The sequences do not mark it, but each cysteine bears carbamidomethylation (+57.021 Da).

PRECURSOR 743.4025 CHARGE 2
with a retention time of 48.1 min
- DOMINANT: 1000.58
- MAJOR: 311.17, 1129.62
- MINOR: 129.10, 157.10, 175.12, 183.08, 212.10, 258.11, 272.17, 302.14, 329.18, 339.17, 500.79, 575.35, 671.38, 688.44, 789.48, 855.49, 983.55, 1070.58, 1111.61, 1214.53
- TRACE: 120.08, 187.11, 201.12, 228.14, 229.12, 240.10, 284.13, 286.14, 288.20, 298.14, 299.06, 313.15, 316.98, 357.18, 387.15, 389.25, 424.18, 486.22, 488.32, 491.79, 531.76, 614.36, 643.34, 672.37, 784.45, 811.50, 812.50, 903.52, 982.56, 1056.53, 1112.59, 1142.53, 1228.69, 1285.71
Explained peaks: 175.12 = y1 | 288.20 = y2 | 389.25 = y3 | 488.32 = y4 | 575.35 = y5 | 688.44 = y6 | 789.48 = y7 | 903.52 = y8 | 1000.58 = y9 | 500.79 = y9^2+ | 1129.62 = y10 | 1228.69 = y11 | 1285.71 = y12 | 258.11 = b3 | 357.18 = b4 | 486.22 = b5 | 982.56 = y9-H2O | 983.55 = y9-NH3 | 491.79 = y9-H2O^2+ | 1111.61 = y10-H2O | 1112.59 = y10-NH3 | 183.08 = b2-H2O | 240.10 = b3-H2O | 339.17 = b4-H2O | 329.18 = a4 | 129.10 = int. GV-CO | 157.10 = int. GV | 187.11 = int. SV | 201.12 = int. LS | 212.10 = int. PN | 228.14 = int. AGV | 229.12 = int. VE | 286.14 = int. GVE | 313.15 = int. PNT
Possible peptides:
- EAGVEPNTLSVTLR (confident, 99%)
Theoretical neutral mass: 1484.7835 Da; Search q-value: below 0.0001; Protein match: Oligopeptide ABC transporter, periplasmic oligopeptide-binding protein (BruAb2_0685, Q577U2); Protein positions: 361-374

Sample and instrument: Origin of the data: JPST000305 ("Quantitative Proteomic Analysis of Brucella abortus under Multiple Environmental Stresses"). Material from Brucella abortus was analysed. Experimental condition: strain: 104-M; material: cells. Proteins were subjected to digestion with trypsin. The measurements were made on Q Exactive.